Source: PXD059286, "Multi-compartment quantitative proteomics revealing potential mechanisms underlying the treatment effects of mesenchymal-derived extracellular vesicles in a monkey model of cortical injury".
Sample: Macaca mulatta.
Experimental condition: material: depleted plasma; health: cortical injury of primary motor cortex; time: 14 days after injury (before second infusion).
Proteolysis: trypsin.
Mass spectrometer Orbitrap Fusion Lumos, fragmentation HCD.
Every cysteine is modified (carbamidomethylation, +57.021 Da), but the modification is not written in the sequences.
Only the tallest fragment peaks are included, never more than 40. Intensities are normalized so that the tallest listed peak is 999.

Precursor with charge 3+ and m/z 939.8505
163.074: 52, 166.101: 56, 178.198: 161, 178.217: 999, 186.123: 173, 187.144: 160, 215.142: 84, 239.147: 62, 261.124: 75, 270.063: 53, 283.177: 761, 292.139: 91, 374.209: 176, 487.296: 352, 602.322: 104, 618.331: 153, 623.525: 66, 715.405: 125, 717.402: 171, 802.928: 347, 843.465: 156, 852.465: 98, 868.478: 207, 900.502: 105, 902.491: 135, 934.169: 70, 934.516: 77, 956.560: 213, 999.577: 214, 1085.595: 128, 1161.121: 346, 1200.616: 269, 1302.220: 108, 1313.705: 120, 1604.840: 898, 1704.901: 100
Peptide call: ITPGKPYILMVPGHLDEIQLDIQAR, near certain
Formula: C128H209N33O36S; Error: +1.3 ppm; Intensity explained: 69%; Bond coverage: 13 of 24; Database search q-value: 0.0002; Protein match: Uncharacterized protein (LOC721200, A0A1D5Q2R8); Position in protein: 244-268
Ions assigned: {"GK internal": 186.12, "a2": 187.14, "b2": 215.14, "PY internal": 261.12, "PGK internal": 283.18, "PGH internal": 292.14, "y3": 374.21, "y4": 487.30, "y5": 602.32, "PYILM internal": 618.33, "y6": 715.41, "PYILMV internal": 717.40, "y14++": 802.93, "y7": 843.47, "y15++": 852.47, "p-NH3+++": 934.17, "y8": 956.56, "y9": 1085.60, "y20++": 1161.12, "y10": 1200.62, "y23++": 1302.22, "y11": 1313.71, "y14": 1604.84}